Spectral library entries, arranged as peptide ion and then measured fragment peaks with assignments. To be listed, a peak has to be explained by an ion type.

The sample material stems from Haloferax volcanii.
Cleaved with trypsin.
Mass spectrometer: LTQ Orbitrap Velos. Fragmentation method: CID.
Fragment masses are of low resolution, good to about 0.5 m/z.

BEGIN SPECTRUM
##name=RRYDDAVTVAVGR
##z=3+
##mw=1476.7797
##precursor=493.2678
m/e       Abund     assignment
=============================
296.31    675       b(2)-NH3+ or b(4)++
331.29    66        y(3)+
353.83    999       b(5)++
389.44    119       b(6)++
438.92    118       b(7)++
501.48    104       y(5)+
602.45    266       y(6)+
603.55    69        y(6)+ iso1
688.46    67        b(5)-H2O+
701.53    96        y(7)+
772.62    307       y(8)+
773.68    114       y(8)+ iso1
887.71    205       y(9)+
888.72    75        y(9)+ iso1
END SPECTRUM
ID confidence: 99%